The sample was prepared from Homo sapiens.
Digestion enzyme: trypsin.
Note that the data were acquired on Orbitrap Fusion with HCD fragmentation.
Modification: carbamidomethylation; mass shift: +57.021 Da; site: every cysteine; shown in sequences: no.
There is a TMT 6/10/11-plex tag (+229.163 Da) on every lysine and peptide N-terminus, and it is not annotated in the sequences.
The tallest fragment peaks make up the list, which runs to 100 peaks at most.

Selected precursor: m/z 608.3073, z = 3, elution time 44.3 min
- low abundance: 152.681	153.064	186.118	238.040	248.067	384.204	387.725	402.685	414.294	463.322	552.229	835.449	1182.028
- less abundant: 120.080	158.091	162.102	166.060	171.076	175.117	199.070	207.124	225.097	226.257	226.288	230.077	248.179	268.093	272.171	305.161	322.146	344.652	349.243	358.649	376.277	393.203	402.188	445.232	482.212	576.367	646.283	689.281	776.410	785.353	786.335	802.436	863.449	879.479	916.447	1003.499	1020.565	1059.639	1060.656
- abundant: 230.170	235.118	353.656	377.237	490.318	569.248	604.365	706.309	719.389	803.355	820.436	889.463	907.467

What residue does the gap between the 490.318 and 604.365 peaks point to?
For a gap of 114.047, the match is asparagine (N), with residue mass 114.043.

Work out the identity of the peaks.
175.117 is y1 +R, 482.212 is y3 +CF, 569.248 is y4 +S, 706.309 is y5 +H, 353.656 is y5++, 803.355 is y6 +P, 402.188 is y6++, 916.447 is y7 +L, 377.237 is b1 +F, 490.318 is b2 +L, 604.365 is b3 +N, 719.389 is b4 +D, 820.436 is b5 +T, 907.467 is b6 +S, 1020.565 is b7 +L, 158.091 is y1-NH3, 305.161 is y2-NH3, 552.229 is y4-NH3, 689.281 is y5-NH3, 344.652 is y5-H2O++, 785.353 is y6-H2O, 786.335 is y6-NH3, 802.436 is b5-H2O, 889.463 is b6-H2O, 349.243 is a1, 576.367 is a3, 879.479 is a6, 207.124 is int(PH-CO), 225.097 is int(HS), 230.077 is int(ND), 235.118 is int(PH), 248.067 is int(SC), 120.080 is F immonium, 230.170 is cleaved tag

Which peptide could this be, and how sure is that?
- FLNDTSLPHSCFR	very high